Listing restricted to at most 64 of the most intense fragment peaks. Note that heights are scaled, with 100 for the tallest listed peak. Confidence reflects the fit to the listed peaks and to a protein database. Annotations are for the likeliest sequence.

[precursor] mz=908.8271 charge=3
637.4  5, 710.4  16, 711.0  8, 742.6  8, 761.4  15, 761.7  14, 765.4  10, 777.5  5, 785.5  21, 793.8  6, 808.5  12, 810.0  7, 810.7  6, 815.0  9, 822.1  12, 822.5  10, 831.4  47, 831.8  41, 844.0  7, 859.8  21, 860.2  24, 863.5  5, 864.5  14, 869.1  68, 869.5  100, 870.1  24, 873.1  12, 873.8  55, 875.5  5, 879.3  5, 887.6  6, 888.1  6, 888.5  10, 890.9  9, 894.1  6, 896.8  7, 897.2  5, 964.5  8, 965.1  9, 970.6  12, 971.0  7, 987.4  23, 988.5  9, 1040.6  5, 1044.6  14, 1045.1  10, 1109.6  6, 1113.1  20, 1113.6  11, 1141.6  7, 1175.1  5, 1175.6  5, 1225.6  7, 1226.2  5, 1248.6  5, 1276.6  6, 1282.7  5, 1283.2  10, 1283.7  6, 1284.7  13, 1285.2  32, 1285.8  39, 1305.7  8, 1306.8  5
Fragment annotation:
- 637.4: y(6)
- 710.4: b(7)^2+
- 761.7: b(15)^3+
- 785.5: b(4)
- 808.5: b(9)^2+
- 831.4: b(17)^3+
- 844.0: b(10)^2+
- 869.5: y(13)^2+
- 964.5: b(12)^2+
- 970.6: y(15)^2+
- 987.4: b(6)
- 988.5: b(6) isotope
- 1044.6: b(13)^2+
- 1109.6: y(10)
- 1113.1: b(14)^2+
- 1141.6: b(15)^2+
- 1175.1: y(18)^2+
- 1305.7: y(12)
- 1306.8: y(12) isotope
Likeliest peptide: [TMTpro]-AFFDSDK[TMTpro]PVAQIC[Carbamidomethyl]HGPLLT
How sure: 0.99
Modifications: a TMTpro tag on the N-terminus, a TMTpro tag on K7 and carbamidomethylation on C13 | Chemical formula: C112[13C]14H196N26[15N]4O34S | Precursor mass error: -0.3 ppm | Explained intensity: 36% | Protein: ThiJ/PfpI family protein (KY5_3164, A0A291Q977) | Residues: 104-122 | Taxon: Streptomyces formicae | Residues the ladder does not order: F2-D4, S5-D6, P8-V9, Q11-I12, P16-L17, L18-T19

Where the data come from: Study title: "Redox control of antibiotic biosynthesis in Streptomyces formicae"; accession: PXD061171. Sample species: Streptomyces formicae. Conditions of this sample: material: whole-cell biomass; medium: SFM agar; time: 5 days growth. Digest: trypsin. Measured on Orbitrap Eclipse (CID). Low-resolution MS/MS; allow 0.5 m/z on fragment masses.